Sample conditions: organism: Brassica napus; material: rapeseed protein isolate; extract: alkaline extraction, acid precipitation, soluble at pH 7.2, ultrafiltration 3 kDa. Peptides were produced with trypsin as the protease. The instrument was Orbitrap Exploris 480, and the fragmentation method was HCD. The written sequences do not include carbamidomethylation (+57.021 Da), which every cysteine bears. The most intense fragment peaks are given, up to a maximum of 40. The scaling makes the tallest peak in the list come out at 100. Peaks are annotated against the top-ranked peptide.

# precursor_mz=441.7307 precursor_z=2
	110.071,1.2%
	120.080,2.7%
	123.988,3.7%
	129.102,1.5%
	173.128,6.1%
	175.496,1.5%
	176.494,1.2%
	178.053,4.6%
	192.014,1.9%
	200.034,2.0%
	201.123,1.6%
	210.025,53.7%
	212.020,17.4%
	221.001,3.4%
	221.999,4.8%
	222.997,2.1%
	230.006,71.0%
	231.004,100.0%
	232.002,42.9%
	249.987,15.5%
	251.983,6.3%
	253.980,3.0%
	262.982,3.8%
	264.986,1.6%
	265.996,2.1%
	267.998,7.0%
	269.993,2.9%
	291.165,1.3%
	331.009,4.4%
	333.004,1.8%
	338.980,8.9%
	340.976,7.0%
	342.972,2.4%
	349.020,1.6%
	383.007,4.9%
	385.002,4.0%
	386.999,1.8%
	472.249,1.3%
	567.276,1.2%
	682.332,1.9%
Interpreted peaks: no ion series assigned
Possible sequences: no reliable match
Observed mass: 881.447 Da